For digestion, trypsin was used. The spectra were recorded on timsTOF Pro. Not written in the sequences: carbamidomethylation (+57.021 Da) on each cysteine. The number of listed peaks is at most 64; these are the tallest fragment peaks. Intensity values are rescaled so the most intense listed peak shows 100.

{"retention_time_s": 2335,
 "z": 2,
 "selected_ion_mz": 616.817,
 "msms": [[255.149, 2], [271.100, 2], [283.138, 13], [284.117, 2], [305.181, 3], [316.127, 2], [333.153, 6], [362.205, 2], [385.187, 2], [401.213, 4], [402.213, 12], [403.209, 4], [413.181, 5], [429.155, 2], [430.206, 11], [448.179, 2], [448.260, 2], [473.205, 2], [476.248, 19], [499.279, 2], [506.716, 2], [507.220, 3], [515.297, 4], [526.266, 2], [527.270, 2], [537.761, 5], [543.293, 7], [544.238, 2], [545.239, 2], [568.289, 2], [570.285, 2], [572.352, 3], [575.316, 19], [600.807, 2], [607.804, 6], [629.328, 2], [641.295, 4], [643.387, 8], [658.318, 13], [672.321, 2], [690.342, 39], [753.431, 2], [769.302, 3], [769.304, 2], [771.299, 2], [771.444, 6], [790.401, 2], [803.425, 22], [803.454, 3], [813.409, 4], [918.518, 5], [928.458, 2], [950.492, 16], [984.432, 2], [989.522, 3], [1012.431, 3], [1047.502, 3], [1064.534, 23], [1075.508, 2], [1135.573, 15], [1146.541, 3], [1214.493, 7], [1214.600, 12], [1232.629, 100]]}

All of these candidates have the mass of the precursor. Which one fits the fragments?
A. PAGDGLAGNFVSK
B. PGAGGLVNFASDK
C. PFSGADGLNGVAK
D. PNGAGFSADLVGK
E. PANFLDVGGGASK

Choice E (PANFLDVGGGASK). b and y ions matched in the spectrum: 3 for A, 4 for B, 2 for C, 2 for D and 16 for E.

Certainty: high, 99%
Ions assigned:
ion	m/z
a3	255.149
b3	283.138
y3	305.181
internal-ANF	333.153
y4	362.205
y5-H2O	401.213
y9++	402.213
b4-NH3	413.181
b4	430.206
y6	476.248
a5	515.297
b5-NH3	526.266
b5	543.293
y12++	568.289
y7	575.316
precursor-H2O++	607.804
b6-NH3	641.295
b6	658.318
y8-H2O	672.321
y8	690.342
y9	803.425
b10	928.458
y10	950.492
y11-NH3	1047.502
y11	1064.534
y12	1135.573
precursor	1232.629